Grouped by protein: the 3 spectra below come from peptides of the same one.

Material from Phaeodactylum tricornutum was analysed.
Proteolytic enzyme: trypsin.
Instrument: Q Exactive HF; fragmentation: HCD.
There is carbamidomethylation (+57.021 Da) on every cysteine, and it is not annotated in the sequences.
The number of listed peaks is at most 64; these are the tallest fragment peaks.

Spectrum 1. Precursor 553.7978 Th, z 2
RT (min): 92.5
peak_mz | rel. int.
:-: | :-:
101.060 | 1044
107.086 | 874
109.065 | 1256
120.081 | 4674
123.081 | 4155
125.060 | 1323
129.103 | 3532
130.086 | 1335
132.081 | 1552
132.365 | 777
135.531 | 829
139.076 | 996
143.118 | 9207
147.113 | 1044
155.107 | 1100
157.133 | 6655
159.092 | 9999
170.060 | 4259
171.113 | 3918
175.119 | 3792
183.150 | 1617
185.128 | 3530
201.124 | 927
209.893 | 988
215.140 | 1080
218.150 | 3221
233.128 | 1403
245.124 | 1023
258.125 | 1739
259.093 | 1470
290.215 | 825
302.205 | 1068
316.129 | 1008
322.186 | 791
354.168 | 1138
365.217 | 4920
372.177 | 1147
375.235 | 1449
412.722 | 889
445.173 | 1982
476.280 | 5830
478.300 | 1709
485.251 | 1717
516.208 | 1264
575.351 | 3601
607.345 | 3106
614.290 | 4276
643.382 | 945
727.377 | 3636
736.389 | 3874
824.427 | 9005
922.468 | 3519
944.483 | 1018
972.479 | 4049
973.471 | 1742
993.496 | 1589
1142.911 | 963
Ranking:
#1 IAWEELFAK | 0.99
Peak assignments: 120.081 = Imm-F, 129.103 = y1-H2O, 130.086 = y1-NH3, 147.113 = y1, 157.133 = a2, 159.092 = Imm-W, 185.128 = b2, 201.124 = y2-NH3, 218.150 = y2, 354.168 = internal EEL-H2O, 365.217 = y3, 372.177 = internal EEL, 445.173 = internal WEE, 478.300 = y4, 516.208 = internal AWEE, 607.345 = y5, 736.389 = y6, 922.468 = y7, 993.496 = y8

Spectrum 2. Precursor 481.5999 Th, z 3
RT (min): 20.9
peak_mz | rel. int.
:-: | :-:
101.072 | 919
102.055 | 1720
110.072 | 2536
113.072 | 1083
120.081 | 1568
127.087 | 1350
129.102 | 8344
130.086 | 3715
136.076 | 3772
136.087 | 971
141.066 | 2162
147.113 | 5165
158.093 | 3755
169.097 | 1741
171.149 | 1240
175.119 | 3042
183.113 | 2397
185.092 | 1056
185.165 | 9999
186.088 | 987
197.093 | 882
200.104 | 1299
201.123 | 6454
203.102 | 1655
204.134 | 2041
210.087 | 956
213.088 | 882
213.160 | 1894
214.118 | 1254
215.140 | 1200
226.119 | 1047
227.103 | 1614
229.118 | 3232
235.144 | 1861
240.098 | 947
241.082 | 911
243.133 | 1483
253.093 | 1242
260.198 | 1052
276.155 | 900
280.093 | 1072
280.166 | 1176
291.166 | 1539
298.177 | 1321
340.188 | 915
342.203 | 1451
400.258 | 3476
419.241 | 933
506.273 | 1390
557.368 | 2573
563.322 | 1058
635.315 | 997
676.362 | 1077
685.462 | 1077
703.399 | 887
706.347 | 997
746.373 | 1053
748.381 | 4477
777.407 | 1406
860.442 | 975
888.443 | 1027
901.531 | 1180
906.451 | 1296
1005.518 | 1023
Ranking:
#1 NAQEVTDKPSLIK | 0.99
Peak assignments: 101.072 = Imm-Q, 102.055 = Imm-E, 129.102 = y1-H2O, 130.086 = y1-NH3, 147.113 = y1, 158.093 = a2, 186.088 = b2, 260.198 = y2, 557.368 = y5, 685.462 = y6, 901.531 = y8

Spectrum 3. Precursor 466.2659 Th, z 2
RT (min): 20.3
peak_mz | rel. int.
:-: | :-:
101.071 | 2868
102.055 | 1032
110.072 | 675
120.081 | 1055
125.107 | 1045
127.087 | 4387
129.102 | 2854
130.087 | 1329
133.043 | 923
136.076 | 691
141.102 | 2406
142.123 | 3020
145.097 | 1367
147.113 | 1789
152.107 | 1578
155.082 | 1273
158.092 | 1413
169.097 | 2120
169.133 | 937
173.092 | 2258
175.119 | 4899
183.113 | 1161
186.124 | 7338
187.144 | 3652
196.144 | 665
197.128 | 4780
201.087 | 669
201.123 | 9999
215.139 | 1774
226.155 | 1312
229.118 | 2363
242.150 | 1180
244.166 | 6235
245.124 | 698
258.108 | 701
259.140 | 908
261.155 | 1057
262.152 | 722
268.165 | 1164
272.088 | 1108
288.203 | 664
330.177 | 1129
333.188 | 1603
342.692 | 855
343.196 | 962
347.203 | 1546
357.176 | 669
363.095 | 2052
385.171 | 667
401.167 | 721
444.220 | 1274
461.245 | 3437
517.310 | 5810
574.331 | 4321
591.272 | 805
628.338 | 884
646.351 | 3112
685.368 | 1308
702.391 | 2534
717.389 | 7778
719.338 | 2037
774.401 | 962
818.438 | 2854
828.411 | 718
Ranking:
#1 LTAEGIATR | 0.99
Peak assignments: 102.055 = Imm-E, 158.092 = y1-NH3, 175.119 = y1, 187.144 = a2, 197.128 = b2-H2O, 215.139 = b2, 242.150 = internal GIA, 258.108 = internal AEG, 259.140 = y2-NH3, 268.165 = b3-H2O, 330.177 = y3-NH3, 343.196 = internal GIAT, 347.203 = y3, 517.310 = y5, 628.338 = y6-H2O, 646.351 = y6, 717.389 = y7, 818.438 = y8

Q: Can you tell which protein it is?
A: transketolase (PHATRDRAFT_29260, B7G5R3).

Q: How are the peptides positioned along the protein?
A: NAQEVTDKPSLIK (232-244), IAWEELFAK (309-317), LTAEGIATR (570-578).

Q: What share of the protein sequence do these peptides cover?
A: 5% of the protein: 31 of 684 residues.